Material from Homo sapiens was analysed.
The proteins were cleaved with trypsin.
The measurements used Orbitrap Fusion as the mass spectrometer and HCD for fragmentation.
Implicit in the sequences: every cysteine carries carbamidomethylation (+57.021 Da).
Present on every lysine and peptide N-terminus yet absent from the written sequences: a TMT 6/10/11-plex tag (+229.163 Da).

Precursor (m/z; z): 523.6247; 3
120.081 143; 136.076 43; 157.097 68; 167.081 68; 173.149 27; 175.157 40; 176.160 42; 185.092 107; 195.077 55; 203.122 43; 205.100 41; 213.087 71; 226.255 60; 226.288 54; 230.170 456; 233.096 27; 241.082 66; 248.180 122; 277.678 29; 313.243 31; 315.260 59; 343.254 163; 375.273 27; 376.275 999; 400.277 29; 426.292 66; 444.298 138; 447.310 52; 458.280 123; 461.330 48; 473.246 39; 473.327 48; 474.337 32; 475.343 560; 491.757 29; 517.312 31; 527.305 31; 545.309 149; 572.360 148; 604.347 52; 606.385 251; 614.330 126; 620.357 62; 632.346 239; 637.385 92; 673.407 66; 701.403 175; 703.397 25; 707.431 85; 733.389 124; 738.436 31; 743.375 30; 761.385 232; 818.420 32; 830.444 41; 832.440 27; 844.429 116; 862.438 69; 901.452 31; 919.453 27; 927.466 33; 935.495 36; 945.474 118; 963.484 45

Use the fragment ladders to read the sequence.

In neutral form, the 3+ precursor at m/z 523.6247 has a mass of 1567.852 Da.

y ions in order from the C-terminus, measured from water plus a proton (19.018):
y1 376.275: +357.257 = K(+229.16)
y2 475.343: +99.068 = V
y3 606.385: +131.042 = M
y4 707.431: +101.046 = T
Last y ion to whole peptide (MH+): 861.43 = a gap that this step does not resolve

The b ions, taken from the N-terminus, build up from a proton (1.007):
b1 343.254: +342.247 = L/I with the terminal +229.16
b2 458.280: +115.026 = D
b3 545.309: +87.029 = S
b4 632.346: +87.037 = S
b5 761.385: +129.039 = E
b6 862.438: +101.053 = T
b7 963.484: +101.046 = T
Last b -> MH+ - H2O (whole peptide): 587.36 = a gap that this step does not resolve

The spectrum is assigned to LDSSETTMVK, calculated mass 1567.853 Da. These steps cannot tell L from I.

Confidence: confident, 99%
Ions assigned:
- 376.275: y1
- 475.343: y2
- 606.385: y3
- 707.431: y4
- 343.254: b1
- 458.280: b2
- 545.309: b3
- 632.346: b4
- 761.385: b5
- 862.438: b6
- 963.484: b7
- 527.305: b3-H2O
- 614.330: b4-H2O
- 743.375: b5-H2O
- 844.429: b6-H2O
- 945.474: b7-H2O
- 315.260: a1
- 517.312: a3
- 604.347: a4
- 733.389: a5
- 205.100: internal-TM-CO
- 233.096: internal-TM
- 230.170: whole tag